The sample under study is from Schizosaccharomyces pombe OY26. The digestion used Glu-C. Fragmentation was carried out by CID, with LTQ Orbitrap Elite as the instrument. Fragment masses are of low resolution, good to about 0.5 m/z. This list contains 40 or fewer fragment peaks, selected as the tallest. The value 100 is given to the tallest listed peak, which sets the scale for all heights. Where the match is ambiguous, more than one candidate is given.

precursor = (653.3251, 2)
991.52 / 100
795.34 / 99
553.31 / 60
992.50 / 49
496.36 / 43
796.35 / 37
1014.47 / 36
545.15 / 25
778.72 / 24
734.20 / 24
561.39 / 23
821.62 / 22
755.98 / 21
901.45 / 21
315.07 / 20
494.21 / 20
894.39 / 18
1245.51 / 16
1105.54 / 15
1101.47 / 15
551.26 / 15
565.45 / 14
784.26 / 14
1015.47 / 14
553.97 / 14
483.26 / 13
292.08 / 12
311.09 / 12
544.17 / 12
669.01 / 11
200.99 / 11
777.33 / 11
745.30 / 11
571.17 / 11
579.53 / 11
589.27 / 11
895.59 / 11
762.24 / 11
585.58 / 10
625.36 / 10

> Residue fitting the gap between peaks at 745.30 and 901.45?
The match is arginine (R): gap 156.15, residue mass 156.10.

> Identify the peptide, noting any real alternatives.
AENPVFSRISGE 99%

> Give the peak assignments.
{"b2": 200.99, "y3": 292.08, "b3": 315.07, "a5": 483.26, "b5-NH3": 494.21, "y9^2+": 496.36, "y5-NH3": 544.17, "b10^2+": 551.26, "y10^2+": 553.31, "y5": 561.39, "b7": 745.30, "y7-H2O": 777.33, "y7": 795.34, "y7 M+1": 796.35, "y8": 894.39, "y8 M+1": 895.59, "b8": 901.45, "y9": 991.52, "y9 M+1": 992.50, "b9": 1014.47, "b9 M+1": 1015.47, "b10": 1101.47, "y10": 1105.54}

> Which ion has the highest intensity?
Ion: y9. m/z: 991.52. Corresponds to the last 9 residues (PVFSRISGE), charge 1+.